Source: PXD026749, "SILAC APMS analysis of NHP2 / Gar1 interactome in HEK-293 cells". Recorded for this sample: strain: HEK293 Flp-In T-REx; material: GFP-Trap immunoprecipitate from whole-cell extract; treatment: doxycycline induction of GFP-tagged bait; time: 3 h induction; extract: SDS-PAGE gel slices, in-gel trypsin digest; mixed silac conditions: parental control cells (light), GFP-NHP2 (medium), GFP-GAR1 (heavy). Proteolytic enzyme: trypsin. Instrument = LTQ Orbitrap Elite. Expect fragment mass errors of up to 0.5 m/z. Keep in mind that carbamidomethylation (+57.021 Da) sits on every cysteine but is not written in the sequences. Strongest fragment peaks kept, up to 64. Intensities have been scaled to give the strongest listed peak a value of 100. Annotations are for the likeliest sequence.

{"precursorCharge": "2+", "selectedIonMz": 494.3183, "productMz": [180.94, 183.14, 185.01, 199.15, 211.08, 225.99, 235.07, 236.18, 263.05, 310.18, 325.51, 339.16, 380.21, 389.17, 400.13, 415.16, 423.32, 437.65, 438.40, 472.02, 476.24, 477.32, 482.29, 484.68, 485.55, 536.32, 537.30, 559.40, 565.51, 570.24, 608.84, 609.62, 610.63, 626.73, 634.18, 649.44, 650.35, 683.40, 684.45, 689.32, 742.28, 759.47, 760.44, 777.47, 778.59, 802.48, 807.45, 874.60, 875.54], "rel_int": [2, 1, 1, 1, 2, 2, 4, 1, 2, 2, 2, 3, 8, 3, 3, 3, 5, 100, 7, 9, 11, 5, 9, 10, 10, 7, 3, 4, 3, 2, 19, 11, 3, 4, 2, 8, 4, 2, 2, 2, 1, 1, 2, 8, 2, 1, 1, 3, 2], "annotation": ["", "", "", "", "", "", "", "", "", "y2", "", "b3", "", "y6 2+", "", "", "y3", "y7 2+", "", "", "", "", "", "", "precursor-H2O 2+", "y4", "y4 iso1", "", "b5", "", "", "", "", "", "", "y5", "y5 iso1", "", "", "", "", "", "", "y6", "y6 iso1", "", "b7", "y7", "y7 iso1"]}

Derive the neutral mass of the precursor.
The calculation (m/z − 1.00728) × 2 returns 986.622 Da.

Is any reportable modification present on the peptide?
Yes, the peptide has a heavy SILAC label on R8.

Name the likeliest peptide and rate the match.
  IPQLLLER[+6.0201], 0.99

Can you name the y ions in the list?
y2, y3, y4, y5, y6 and y7.

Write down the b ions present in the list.
b3, b5 and b7.

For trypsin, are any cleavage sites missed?
None present.

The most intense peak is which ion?
The peak at m/z 437.65 is assigned to y7 2+, which represents the last 7 residues (PQLLLER), charge 2+.